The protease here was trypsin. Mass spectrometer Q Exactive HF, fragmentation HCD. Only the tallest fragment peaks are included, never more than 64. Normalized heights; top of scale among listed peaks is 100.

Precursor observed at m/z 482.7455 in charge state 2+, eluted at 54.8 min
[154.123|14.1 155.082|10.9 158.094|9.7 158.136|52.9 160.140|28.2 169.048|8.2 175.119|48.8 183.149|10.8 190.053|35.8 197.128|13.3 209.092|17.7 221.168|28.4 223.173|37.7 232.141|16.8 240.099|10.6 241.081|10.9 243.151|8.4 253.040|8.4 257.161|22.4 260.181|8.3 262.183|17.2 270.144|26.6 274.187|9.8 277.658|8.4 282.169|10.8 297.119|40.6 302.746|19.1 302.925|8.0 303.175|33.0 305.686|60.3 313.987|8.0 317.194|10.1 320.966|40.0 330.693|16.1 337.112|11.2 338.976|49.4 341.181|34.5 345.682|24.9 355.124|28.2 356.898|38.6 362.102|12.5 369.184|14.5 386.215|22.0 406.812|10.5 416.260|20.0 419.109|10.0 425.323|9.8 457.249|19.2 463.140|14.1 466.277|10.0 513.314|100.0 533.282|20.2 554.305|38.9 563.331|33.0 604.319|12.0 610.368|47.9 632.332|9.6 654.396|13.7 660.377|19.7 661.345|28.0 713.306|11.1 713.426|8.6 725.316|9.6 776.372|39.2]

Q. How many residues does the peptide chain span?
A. The peptide is 9 residues long.

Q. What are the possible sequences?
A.
#1 [-17.0265]-QENPPLAGR (0.99)

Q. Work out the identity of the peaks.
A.
175.119	y1 +R
232.141	y2 +G
303.175	y3 +A
416.260	y4 +L
513.314	y5 +P
257.161	y5++
610.368	y6 +P
305.686	y6++
241.081	b2 +[-17.0265]-QE
355.124	b3 +N
158.094	y1-NH3
337.112	b3-H2O

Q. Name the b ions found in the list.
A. b2 and b3.

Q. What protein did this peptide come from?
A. Splicing factor 3B subunit 3 (CHLRE_08g372800v5, A0A2K3DHC5), residues 1148 to 1156.